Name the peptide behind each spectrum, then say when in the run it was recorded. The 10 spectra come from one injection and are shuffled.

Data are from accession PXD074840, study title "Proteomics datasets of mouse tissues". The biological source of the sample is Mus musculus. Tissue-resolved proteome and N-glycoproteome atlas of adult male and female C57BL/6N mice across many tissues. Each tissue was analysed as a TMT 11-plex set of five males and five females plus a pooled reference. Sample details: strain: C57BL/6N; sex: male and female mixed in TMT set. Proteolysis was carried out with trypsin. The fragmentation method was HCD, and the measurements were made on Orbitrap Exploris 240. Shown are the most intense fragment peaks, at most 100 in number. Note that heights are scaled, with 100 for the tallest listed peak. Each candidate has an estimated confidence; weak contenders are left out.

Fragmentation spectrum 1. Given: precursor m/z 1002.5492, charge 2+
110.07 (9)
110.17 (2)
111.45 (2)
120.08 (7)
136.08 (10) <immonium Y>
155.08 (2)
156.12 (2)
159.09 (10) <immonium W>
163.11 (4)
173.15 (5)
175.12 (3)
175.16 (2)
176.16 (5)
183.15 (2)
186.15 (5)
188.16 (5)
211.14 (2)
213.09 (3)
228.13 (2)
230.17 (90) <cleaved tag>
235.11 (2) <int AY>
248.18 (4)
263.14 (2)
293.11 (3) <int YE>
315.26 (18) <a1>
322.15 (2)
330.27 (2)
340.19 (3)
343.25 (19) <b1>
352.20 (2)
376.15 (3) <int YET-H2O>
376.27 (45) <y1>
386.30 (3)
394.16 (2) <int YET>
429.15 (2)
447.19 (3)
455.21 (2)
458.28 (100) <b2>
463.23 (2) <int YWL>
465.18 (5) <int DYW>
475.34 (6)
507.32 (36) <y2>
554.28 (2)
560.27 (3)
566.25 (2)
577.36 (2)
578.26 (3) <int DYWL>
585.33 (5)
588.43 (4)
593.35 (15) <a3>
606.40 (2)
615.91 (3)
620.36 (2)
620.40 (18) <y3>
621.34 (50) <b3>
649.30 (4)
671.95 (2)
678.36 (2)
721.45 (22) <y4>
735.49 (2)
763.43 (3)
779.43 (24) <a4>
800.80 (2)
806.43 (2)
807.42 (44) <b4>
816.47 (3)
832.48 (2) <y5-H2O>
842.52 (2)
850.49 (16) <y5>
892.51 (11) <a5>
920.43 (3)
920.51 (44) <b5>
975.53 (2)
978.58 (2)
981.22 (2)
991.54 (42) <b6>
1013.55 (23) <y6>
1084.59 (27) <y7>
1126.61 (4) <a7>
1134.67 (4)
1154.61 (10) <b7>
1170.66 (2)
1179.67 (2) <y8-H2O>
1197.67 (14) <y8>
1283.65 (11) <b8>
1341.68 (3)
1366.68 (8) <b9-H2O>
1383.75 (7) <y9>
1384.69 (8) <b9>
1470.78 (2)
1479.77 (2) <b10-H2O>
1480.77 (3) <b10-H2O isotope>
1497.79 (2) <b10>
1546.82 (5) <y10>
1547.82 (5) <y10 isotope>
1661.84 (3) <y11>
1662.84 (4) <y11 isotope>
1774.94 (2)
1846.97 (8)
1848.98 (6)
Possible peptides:
1. [TMT6plex]-LDYWLAYETIMK[TMT6plex]: very high
Eluted at 81.6 min

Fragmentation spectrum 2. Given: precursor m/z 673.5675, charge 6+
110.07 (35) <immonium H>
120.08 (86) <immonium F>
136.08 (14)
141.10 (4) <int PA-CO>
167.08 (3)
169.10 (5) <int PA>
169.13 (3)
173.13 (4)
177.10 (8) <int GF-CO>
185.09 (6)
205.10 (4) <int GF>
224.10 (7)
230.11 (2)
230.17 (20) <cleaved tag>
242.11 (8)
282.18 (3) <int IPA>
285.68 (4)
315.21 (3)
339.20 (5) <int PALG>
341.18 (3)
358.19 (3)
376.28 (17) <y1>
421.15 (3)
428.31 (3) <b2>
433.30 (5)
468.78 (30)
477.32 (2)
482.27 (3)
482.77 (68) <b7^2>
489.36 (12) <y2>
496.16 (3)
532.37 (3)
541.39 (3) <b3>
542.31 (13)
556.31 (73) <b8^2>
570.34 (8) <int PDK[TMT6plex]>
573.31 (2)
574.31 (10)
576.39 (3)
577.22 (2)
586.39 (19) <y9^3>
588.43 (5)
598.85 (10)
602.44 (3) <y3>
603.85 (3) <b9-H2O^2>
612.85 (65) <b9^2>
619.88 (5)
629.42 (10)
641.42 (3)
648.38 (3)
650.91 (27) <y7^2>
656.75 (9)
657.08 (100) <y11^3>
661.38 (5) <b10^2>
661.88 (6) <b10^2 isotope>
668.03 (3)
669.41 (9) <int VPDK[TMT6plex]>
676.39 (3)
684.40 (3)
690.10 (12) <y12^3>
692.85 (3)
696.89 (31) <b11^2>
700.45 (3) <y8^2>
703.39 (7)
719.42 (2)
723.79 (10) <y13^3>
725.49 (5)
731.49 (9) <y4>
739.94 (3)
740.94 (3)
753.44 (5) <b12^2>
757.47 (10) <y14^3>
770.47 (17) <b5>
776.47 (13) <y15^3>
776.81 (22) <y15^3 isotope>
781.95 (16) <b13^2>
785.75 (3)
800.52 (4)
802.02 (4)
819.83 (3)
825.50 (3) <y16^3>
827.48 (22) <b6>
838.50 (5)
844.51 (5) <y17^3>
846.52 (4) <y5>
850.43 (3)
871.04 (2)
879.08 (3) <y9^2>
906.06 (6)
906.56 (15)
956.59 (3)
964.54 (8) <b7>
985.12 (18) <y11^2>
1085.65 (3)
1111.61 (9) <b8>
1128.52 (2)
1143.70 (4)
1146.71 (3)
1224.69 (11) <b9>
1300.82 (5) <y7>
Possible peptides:
1. [TMT6plex]-VVLNDGHFIPALGFGTTVPDK[TMT6plex]VPK[TMT6plex]DELIK[TMT6plex]: very high
Eluted at 68.0 min

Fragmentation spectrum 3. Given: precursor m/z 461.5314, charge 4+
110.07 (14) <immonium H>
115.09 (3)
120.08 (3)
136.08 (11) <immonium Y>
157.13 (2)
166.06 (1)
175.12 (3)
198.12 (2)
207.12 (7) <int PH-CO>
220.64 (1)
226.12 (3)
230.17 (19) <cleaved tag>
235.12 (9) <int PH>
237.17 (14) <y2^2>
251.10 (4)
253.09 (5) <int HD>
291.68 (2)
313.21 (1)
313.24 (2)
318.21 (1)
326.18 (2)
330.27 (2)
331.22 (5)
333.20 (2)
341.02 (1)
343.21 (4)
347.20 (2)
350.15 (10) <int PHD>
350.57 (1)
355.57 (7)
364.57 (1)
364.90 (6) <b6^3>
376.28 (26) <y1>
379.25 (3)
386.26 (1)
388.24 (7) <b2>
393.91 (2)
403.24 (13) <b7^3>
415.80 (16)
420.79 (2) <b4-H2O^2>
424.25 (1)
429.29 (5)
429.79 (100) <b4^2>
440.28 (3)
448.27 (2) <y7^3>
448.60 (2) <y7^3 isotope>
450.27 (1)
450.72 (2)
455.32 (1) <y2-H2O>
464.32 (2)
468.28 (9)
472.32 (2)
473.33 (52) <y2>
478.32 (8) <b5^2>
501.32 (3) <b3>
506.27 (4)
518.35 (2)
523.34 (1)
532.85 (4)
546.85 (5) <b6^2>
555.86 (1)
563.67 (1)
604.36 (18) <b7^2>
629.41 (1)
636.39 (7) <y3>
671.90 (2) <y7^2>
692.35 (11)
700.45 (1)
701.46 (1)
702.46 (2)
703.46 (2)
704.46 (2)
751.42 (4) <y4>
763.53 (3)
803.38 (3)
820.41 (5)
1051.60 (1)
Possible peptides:
1. [TMT6plex]-GTLK[TMT6plex]PHDYPK[TMT6plex]: high
Probable second peptide in the scan: [TMT6plex]-THPQWYPAR [z=3] - y1 = 175.12; y3 = 343.21; b2 = 468.28; y4 = 506.27; y5 = 692.35; y6 = 820.41
Eluted at 30.3 min

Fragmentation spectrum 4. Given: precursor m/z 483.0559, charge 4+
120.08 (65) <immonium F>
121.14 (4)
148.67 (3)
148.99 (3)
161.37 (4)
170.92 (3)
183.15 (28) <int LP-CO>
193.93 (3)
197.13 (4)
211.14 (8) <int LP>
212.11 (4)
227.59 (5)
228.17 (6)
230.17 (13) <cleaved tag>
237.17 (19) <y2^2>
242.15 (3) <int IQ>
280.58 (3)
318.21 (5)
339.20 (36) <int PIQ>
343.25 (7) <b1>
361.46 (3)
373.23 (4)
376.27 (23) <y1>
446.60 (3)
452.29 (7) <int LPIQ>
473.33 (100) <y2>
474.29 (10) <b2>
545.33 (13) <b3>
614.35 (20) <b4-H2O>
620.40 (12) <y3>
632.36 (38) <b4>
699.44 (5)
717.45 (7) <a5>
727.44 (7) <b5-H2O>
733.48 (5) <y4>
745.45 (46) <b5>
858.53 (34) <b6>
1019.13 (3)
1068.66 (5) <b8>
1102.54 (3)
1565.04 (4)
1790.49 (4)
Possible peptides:
1. [TMT6plex]-LMASLLPIQLFPK[TMT6plex]: very high
Eluted at 90.4 min

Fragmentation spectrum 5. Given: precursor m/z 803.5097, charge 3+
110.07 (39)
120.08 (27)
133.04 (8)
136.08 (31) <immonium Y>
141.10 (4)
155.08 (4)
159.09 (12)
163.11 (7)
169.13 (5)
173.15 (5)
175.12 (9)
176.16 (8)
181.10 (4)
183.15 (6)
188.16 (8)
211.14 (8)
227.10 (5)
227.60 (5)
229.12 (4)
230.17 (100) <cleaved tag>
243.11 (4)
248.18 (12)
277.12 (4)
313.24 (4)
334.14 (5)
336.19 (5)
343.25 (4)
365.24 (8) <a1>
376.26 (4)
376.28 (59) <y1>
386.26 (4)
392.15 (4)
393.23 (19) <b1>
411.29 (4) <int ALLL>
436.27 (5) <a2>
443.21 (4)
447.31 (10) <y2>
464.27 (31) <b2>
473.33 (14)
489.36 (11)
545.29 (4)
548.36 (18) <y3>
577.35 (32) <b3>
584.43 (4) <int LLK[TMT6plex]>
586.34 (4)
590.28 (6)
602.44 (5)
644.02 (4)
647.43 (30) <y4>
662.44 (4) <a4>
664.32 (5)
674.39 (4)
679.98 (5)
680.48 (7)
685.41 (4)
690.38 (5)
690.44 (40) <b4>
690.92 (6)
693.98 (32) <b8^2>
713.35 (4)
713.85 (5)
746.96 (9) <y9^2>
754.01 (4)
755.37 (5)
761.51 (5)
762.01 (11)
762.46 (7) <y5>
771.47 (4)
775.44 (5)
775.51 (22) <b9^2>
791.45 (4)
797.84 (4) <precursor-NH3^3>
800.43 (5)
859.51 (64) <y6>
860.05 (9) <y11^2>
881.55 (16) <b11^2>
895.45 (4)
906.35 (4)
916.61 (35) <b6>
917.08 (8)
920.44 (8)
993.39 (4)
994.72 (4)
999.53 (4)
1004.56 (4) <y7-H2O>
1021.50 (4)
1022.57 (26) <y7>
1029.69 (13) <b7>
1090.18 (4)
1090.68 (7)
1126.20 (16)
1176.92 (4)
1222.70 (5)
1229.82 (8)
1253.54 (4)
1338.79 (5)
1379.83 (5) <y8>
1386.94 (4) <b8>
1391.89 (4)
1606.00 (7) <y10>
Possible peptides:
1. [TMT6plex]-YALLLLLK[TMT6plex]YPDVTAK[TMT6plex]: very high
Eluted at 81.5 min

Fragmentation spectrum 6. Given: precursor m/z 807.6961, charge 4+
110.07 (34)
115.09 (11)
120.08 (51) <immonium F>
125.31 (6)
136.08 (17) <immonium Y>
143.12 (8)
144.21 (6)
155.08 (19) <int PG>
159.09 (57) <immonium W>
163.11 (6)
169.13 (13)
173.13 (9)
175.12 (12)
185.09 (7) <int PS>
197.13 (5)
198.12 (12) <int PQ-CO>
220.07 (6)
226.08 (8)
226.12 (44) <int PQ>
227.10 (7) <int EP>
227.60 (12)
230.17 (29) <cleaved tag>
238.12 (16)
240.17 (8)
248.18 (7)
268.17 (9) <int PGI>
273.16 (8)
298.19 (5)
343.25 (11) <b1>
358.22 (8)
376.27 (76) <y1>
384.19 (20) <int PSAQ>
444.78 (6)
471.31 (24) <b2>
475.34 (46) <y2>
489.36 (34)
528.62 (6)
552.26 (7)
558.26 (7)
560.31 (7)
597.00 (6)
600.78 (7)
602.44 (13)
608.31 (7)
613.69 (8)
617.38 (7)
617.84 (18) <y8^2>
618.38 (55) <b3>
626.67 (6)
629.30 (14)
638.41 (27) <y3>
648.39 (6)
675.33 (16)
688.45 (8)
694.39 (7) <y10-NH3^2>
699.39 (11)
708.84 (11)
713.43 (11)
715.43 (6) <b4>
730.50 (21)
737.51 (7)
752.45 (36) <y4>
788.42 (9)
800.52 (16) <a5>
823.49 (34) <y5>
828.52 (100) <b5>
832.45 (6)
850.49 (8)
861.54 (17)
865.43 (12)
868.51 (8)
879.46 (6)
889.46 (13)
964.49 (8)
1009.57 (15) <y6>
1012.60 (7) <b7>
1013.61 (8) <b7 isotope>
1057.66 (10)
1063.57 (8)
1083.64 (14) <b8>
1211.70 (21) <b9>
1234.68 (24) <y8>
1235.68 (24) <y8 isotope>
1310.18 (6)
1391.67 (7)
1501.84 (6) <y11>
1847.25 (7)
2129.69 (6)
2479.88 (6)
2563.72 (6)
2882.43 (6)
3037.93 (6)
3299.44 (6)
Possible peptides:
1. [TMT6plex]-LQFPLPSAQWSLEPGIPQWANYVK[TMT6plex]: very high
Eluted at 86.9 min

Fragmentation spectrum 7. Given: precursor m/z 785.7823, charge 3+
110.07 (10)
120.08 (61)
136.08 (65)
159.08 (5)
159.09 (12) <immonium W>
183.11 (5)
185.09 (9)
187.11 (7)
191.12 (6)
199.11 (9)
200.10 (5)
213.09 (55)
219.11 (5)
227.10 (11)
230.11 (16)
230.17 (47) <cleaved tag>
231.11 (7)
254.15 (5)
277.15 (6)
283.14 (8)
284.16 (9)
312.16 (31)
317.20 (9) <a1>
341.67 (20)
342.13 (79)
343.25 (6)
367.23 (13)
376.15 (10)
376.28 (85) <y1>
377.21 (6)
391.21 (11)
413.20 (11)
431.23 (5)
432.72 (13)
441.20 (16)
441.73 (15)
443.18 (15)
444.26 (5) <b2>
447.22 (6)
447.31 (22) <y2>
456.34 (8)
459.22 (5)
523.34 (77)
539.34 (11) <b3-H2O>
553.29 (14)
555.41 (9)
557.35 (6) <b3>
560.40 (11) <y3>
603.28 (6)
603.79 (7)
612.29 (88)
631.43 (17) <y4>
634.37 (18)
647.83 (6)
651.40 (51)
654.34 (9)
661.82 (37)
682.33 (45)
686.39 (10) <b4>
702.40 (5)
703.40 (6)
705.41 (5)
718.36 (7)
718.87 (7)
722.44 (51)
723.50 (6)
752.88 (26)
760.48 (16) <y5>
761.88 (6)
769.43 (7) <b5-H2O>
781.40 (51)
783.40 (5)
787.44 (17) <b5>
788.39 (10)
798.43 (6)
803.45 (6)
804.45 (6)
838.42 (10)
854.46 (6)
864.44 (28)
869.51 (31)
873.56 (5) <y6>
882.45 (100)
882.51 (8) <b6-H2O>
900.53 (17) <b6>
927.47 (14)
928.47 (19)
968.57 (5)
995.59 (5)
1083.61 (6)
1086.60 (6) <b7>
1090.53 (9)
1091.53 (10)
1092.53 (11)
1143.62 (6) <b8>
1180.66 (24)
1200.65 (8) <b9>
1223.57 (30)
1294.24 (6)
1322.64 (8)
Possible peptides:
1. [TMT6plex]-DVLETLWGGPANLEAIAK[TMT6plex]: very high
Probable second peptide in the scan: [TMT6plex]-HGEEVTPEDVLSAAMYPDVFAQFK[TMT6plex] [z=4] - y2 = 523.34; b3 = 553.29; y3 = 651.40; b4 = 682.33; y4 = 722.44; b5 = 781.40; y5 = 869.51; b6 = 882.45; y6 = 968.57; y7 = 1083.61; y8 = 1180.66; b9 = 1223.57; b10 = 1322.64
Eluted at 80.9 min

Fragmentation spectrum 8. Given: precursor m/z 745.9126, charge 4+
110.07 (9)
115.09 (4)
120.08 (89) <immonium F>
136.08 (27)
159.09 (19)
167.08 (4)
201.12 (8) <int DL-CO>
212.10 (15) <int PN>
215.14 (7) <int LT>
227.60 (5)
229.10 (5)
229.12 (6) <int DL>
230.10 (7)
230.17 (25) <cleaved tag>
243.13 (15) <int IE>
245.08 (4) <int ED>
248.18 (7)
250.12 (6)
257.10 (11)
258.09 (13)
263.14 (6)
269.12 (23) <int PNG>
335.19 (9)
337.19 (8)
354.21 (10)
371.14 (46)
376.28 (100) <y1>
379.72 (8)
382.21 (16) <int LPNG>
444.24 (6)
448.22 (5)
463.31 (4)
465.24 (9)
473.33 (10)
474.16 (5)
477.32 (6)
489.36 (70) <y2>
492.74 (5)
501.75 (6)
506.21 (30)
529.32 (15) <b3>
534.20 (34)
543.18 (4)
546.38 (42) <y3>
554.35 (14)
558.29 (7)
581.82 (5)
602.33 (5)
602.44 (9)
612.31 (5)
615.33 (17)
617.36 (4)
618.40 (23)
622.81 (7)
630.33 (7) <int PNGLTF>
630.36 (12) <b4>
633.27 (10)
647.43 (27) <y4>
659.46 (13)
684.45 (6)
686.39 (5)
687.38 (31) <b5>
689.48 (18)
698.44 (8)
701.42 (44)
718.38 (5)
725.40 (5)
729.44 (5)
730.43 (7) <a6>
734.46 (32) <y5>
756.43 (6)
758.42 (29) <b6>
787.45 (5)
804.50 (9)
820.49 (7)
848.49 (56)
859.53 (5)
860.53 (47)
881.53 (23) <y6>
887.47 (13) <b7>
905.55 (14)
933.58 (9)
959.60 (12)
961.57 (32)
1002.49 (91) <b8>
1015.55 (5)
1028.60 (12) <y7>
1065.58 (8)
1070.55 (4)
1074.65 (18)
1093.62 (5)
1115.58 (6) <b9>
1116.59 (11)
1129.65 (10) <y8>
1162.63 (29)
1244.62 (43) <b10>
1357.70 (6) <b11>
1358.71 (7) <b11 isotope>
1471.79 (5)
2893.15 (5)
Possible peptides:
1. [TMT6plex]-GIETGAEDLEILPNGLTFFSTGLK[TMT6plex]: very high
Probable second peptide in the scan: [TMT6plex]-GPGLFFILPC[Carbamidomethyl]TDSLIK[TMT6plex] [z=3] - b4 = 554.35; y3 = 602.44; y4 = 689.48; b5 = 701.42; y5 = 804.50; b6 = 848.49; y6 = 905.55; b7 = 961.57; y7 = 1065.58; b8 = 1074.65; y8 = 1162.63
Eluted at 85.8 min

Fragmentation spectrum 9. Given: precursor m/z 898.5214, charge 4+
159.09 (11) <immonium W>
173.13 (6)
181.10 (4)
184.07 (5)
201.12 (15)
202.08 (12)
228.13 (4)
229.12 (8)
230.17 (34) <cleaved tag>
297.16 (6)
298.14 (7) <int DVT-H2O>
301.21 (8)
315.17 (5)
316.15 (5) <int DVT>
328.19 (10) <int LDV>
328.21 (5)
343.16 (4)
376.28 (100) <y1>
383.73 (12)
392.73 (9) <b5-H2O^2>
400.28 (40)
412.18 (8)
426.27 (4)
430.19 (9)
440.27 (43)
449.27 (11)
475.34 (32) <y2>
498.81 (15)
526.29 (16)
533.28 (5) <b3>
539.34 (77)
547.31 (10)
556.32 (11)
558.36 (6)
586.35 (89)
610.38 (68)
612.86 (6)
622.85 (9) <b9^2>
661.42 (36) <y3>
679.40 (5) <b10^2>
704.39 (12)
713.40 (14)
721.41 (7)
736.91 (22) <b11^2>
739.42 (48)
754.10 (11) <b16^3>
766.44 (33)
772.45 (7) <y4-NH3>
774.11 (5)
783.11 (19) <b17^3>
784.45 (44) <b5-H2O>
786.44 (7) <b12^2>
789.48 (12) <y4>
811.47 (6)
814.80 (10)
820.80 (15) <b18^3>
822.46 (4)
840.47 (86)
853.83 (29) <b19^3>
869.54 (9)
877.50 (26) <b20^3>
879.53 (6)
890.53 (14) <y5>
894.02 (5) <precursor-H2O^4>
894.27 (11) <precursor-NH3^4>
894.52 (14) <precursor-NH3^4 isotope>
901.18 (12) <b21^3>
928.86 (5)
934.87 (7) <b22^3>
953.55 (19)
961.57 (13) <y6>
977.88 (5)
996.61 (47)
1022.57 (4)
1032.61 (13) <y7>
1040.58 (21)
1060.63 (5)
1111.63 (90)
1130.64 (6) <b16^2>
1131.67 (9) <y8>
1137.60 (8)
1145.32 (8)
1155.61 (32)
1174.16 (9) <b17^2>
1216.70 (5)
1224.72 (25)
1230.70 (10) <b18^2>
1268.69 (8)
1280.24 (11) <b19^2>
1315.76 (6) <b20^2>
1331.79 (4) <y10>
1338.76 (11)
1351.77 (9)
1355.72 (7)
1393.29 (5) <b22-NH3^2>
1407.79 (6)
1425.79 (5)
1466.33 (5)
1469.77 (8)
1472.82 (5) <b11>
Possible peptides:
1. [TMT6plex]-TSDRLETVILDVTK[TMT6plex]TESIVAATQWVK[TMT6plex]: very high
Eluted at 85.0 min

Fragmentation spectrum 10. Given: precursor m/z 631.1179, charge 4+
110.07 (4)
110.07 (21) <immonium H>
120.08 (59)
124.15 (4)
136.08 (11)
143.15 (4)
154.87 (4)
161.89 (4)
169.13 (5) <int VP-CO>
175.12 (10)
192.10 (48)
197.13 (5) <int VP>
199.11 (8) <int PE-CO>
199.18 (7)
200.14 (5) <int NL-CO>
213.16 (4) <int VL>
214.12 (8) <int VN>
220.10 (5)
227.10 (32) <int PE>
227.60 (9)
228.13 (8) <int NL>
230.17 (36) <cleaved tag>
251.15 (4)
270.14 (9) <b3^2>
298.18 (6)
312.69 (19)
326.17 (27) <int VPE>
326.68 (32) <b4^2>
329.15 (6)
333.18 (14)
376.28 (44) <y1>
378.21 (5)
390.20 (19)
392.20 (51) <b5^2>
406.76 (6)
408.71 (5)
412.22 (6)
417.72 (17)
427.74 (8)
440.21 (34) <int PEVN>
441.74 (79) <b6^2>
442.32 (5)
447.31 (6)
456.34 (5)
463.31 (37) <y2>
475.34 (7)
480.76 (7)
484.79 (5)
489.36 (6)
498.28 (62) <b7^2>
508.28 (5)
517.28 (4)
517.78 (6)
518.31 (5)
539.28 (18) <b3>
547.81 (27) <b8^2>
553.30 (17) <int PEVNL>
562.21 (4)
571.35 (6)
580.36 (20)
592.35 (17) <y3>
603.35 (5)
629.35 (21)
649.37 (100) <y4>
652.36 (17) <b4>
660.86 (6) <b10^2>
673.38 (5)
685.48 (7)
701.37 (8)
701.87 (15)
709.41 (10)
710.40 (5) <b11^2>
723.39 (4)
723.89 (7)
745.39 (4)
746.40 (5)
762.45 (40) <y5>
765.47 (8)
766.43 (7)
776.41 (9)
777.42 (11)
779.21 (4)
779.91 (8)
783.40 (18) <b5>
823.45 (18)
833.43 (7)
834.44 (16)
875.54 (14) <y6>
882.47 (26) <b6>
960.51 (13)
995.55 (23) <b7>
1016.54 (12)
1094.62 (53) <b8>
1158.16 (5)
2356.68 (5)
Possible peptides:
1. [TMT6plex]-GHDIMVLVPEVNLLLGESK[TMT6plex]: very high
Eluted at 79.9 min